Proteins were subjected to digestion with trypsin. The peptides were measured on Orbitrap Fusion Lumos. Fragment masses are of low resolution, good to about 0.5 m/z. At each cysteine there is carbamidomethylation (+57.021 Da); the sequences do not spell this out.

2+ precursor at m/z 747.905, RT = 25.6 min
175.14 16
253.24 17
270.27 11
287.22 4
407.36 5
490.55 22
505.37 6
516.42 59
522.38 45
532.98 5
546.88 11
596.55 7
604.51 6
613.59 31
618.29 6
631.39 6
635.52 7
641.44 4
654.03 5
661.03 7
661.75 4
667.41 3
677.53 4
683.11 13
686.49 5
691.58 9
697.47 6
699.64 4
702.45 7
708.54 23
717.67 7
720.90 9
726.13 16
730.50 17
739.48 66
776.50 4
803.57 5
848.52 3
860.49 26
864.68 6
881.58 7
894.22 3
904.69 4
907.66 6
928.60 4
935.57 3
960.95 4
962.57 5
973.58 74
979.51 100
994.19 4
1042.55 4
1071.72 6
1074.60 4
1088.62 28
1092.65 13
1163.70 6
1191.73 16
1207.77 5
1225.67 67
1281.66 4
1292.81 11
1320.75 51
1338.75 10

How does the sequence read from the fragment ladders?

The neutral mass is 1493.795 Da for the 2+ precursor at m/z 747.905.

y ladder from the C-terminus, baseline water + proton = 19.018:
y1 175.14: +156.12 = R
y ion 516.42: +341.28 = a gap, left open
y ion 631.39: +114.97 = D
y ion 702.45: +71.06 = A
y ion 803.57: +101.12 = T
y ion 860.49: +56.92 = G
y ion 973.58: +113.09 = L/I
y ion 1088.62: +115.04 = D
y ion 1225.67: +137.05 = H
Mass difference, last y ion to MH+: 269.13 = a gap that could be L/I + R

b series, read from the N-terminus, beginning at a proton (1.007):
b2 270.27: +269.26 = a gap that could be L/I + R
b3 407.36: +137.09 = H
b4 522.38: +115.02 = D
b5 635.52: +113.14 = L/I
b ion 979.51: +343.99 = a gap, left open
b ion 1092.65: +113.14 = L/I
b ion 1191.73: +99.08 = V
b ion 1320.75: +129.02 = E
Last b ion to MH+ minus water: 156.04 = R

Putting the steps together: <gap 269.26>HDLGTADLVER. This is not a full sequence. Read L as L or I.

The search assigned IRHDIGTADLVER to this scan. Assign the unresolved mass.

IR weighs 269.185, for the gap of 269.26.
Total: 1493.795 Da calculated, 1493.795 Da from the precursor.

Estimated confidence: very strong
Peak annotations: y1 at 175.14 | b2-NH3 at 253.24 | b2 at 270.27 | y2-NH3 at 287.22 | b3 at 407.36 | b9++ at 490.55 | b4-NH3 at 505.37 | y4 at 516.42 | b4 at 522.38 | b10++ at 546.88 | y11++ at 613.59 | b5-NH3 at 618.29 | y5 at 631.39 | b5 at 635.52 | y12++ at 691.58 | y6 at 702.45 | b7-NH3 at 776.50 | y7 at 803.57 | y8 at 860.49 | b9-NH3 at 962.57 | y9 at 973.58 | b9 at 979.51 | b10-H2O at 1074.60 | y10 at 1088.62 | b10 at 1092.65 | a11 at 1163.70 | b11 at 1191.73 | y11-H2O at 1207.77 | y11 at 1225.67 | a12 at 1292.81 | b12 at 1320.75